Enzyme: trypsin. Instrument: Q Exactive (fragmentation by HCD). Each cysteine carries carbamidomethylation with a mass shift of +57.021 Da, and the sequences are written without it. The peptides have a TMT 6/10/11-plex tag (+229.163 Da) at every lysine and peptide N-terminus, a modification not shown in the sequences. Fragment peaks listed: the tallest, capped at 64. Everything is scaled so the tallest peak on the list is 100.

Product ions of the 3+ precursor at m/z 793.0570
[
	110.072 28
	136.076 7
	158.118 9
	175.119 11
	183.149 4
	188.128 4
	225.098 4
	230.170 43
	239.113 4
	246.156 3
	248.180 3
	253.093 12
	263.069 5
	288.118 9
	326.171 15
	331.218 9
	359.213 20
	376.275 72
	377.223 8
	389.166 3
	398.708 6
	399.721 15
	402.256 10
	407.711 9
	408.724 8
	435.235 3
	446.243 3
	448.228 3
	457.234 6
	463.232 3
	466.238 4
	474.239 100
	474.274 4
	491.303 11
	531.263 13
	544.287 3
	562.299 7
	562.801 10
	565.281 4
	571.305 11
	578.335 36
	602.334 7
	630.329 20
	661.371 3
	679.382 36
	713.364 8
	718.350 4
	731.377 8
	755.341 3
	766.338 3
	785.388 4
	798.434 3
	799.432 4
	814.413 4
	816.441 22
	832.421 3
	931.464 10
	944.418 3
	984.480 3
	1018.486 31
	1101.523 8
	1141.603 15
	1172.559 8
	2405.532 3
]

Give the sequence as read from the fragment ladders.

The precursor m/z of 793.0570 at charge 3+ translates to a neutral mass of 2376.149 Da.

Stepping through the y ions from the C-terminus, beginning from water plus a proton (19.018):
y1 376.275: +357.257 = K(+229.16)
y2 491.303: +115.028 = D
y3 578.335: +87.032 = S
y4 679.382: +101.047 = T
y5 816.441: +137.059 = H
y6 931.464: +115.023 = D
y8 1141.603: +210.139 = a gap that fits L/I + P (order open)
MH+ - last y ion: 1235.55 = a stretch that the mass alone does not identify

b ladder from the N-terminus, baseline proton = 1.007:
b1 359.213: +358.206 = E with the terminal +229.16
b2 474.239: +115.026 = a mass that would fit D
b3 531.263: +57.024 = G
b4 630.329: +99.066 = V
b5 731.377: +101.048 = T
b6 832.421: +101.044 = T
b? 1018.486: +186.065 = a gap that fits W, or A + D, or E + G (order open)

From b 1018.486, y 1141.603 and the neutral mass: 218.07 = a gap that fits A + M(+15.99), or M + S (order open)

These singly charged ions give only part of the sequence: E[gap 115.026]GVTT[gap 186.065][gap 218.07][gap 210.139]DHTSDK.

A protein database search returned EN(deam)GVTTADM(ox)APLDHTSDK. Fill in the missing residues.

115.026: N(deam), 115.027 by calculation
186.065: AD, 186.064 by calculation
218.07: M(ox)A, 218.073 by calculation
210.139: PL, 210.137 by calculation
Whole peptide: calculated 2376.152 Da, measured 2376.149.

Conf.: 0.99
Matched peaks: 376.275 y1, 491.303 y2, 246.156 y2 2+, 578.335 y3, 679.382 y4, 816.441 y5, 408.724 y5 2+, 931.464 y6, 466.238 y6 2+, 1141.603 y8, 571.305 y8 2+, 359.213 b1, 474.239 b2, 531.263 b3, 630.329 b4, 731.377 b5, 832.421 b6, 1018.486 b8, 474.274 y2-NH3, 661.371 y4-H2O, 798.434 y5-H2O, 399.721 y5-H2O 2+, 457.234 y6-H2O 2+, 562.299 y8-H2O 2+, 713.364 b5-H2O, 814.413 b6-H2O, 1101.523 b9-CH4SO, 1172.559 b10-CH4SO, 331.218 a1, 446.243 a2, 602.334 a4, 225.098 DH-CO internal, 239.113 HT internal, 253.093 DH internal, 263.069 DM(ox) internal, 288.118 TAD internal, 326.171 PLD internal, 389.166 TTAD internal, 463.232 PLDH internal, 110.072 immonium H, 230.170 whole tag, 562.801 y8-H2O 2+ iso1